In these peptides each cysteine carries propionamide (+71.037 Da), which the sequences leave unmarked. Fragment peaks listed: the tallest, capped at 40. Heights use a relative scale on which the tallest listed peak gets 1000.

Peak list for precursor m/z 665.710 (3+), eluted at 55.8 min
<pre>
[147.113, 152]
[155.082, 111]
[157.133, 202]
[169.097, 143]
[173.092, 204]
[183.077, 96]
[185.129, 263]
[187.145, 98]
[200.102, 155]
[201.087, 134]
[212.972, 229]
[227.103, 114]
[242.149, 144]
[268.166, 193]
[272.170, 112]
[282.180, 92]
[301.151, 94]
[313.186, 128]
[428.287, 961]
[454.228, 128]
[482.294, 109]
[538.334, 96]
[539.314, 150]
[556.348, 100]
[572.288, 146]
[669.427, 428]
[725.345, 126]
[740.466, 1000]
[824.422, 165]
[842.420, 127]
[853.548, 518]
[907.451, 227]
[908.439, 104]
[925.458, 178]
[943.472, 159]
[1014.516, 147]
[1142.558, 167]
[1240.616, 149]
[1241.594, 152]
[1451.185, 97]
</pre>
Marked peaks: {"147.113": "y1", "428.287": "y4", "556.348": "y5", "669.427": "y6", "740.466": "y7", "853.548": "y8", "201.087": "b2", "842.420": "b8", "943.472": "b9", "1014.516": "b10", "1142.558": "b11", "539.314": "y5-NH3", "183.077": "b2-H2O", "725.345": "b7-H2O", "925.458": "b9-H2O", "173.092": "a2", "157.133": "internal-AL-CO", "169.097": "internal-PA", "185.129": "internal-AL", "200.102": "internal-AQ", "242.149": "internal-QI", "282.180": "internal-PAL", "301.151": "internal-KGD", "313.186": "internal-AQI"}
What it could be: {"EALEKGDVTAQIALQPALK": 0.99}
Modifications: none | Molecular formula: C88H151N23O29 | Share of listed intensity explained: 72% | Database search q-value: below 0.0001 | Organism: Bos taurus | Precursor neutral mass: 1994.108 Da | Residues the ladder does not order: E1-A2, L3-V8, P16-L18

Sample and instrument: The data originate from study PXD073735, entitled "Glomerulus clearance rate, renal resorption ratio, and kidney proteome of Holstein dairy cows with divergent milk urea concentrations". The biological source of the sample is Bos taurus. Sample conditions: strain: German Holstein; material: kidney cortex and medulla; medium: total mixed ration, 15% crude protein. Digestion of the proteins employed trypsin. The instrument used was Q Exactive HF.